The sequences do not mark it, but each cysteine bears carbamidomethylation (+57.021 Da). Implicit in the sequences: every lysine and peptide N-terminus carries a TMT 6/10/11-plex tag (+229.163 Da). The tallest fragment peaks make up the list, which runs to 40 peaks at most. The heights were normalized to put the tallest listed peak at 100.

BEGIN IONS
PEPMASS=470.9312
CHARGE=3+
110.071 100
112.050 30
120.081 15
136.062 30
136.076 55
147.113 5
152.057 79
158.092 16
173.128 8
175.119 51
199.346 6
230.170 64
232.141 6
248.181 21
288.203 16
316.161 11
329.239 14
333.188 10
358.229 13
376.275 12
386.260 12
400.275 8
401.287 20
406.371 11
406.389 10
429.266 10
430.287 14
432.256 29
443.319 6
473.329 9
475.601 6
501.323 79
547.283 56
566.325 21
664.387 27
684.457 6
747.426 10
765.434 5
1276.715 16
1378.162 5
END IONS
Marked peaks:
136.08 immonium Y
158.09 y1-17
175.12 y1
230.17 whole tag
232.14 y2
316.16 y3-17
329.24 b1
333.19 y3
430.29 b2
432.26 y4
473.33 a3
501.32 b3
547.28 y5
664.39 b4
747.43 b5-18
765.43 b5
Best match: VTAYTVDVTGR
Confidence: firm
Modifications: only the fixed ones | Calculated mass: 1409.7717 Da | Bond coverage: 10 of 10 | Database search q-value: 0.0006 | Protein: Neuroblast differentiation-associated protein AHNAK (AHNAK, Q09666) | Protein positions: 157-167 | Organism: Homo sapiens | Precursor neutral mass: 1409.772 Da | Stretches of unproven order: none

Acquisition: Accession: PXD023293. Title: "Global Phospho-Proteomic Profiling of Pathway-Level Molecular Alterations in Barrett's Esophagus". Source species: Homo sapiens. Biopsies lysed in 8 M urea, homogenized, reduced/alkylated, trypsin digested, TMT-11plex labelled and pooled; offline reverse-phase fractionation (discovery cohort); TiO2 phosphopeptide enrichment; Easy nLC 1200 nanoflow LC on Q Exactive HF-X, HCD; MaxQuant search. Sample details: material: esophageal biopsy; multiplexed: Barrett's esophagus, paired adjacent normal and non-Barrett's control biopsies. enzyme=trypsin. MS/MS acquired on Q Exactive HF-X. Fragment peaks have been charge-reduced to 1+ wherever their charge could be determined.